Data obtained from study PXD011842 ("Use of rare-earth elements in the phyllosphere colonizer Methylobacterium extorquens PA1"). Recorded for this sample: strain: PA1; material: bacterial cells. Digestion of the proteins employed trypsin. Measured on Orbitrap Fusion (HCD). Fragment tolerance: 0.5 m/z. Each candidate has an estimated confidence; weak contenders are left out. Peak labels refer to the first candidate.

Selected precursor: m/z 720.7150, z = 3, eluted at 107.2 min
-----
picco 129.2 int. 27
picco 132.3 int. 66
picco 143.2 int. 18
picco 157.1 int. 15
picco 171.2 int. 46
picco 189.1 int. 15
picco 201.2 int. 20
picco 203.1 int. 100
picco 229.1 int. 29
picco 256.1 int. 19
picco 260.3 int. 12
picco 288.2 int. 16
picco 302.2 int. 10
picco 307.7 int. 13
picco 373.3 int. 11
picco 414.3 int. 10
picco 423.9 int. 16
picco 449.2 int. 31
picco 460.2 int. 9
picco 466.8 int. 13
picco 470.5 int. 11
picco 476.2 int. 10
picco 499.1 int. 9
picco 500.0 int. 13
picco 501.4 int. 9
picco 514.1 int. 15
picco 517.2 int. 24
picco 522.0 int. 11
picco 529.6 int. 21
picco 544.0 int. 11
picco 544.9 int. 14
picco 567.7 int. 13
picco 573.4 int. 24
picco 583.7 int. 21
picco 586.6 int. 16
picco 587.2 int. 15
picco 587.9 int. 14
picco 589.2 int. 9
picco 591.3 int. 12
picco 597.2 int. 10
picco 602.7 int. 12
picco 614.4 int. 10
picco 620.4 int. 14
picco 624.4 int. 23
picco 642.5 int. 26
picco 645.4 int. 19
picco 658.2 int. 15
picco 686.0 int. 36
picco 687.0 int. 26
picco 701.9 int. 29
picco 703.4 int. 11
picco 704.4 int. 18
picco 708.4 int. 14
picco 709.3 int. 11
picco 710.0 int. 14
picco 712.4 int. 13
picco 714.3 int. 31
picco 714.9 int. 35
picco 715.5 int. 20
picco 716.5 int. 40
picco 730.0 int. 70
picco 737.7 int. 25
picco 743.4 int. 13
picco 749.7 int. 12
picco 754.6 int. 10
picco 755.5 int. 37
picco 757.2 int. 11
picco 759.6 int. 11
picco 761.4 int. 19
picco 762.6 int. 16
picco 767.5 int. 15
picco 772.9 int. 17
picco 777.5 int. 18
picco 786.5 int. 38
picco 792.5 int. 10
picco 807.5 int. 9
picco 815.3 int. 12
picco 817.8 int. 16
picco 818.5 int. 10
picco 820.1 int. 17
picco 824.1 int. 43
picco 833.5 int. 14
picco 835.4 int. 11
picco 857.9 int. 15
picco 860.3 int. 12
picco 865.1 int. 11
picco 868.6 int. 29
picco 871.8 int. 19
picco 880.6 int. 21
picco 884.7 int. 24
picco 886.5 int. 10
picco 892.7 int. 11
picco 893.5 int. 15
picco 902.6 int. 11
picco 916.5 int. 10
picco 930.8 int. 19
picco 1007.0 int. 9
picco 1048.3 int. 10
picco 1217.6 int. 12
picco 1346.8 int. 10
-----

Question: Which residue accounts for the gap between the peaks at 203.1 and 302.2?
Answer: The peaks are 99.1 apart, matching valine (V) with residue mass 99.1.

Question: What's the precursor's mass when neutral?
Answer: Multiplying (m/z − 1.00728) by 3 gives a neutral mass of 2159.123 Da.

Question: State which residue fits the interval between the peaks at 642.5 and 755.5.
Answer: The residue matching the gap of 113.0 is leucine or isoleucine (L/I), residue mass 113.1.

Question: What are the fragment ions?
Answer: 132.3 is y1 | 203.1 is y2 | 302.2 is y3 | 703.4 is y13++ | 229.1 is b2 | 414.3 is b4 | 642.5 is b6 | 755.5 is b7 | 868.6 is b8 | 730.0 is b13++ | 786.5 is b14++ | 880.6 is b16++ | 624.4 is b6-H2O | 201.2 is a2 | 614.4 is a6 | 714.9 is precursor-H2O+++

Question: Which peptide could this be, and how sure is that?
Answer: IDGQDLLIMKESDIMGVVAL
How sure: almost certain, 99%
Competing matches: n/a

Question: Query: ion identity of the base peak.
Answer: The peak at m/z 203.1 is assigned to y2, which represents the last 2 residues (AL), charge 1+.

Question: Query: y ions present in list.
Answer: y1, y2, y3 and y13.

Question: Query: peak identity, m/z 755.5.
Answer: Ion b7 is the peak at m/z 755.5: the first 7 residues (IDGQDLL), charge 1+.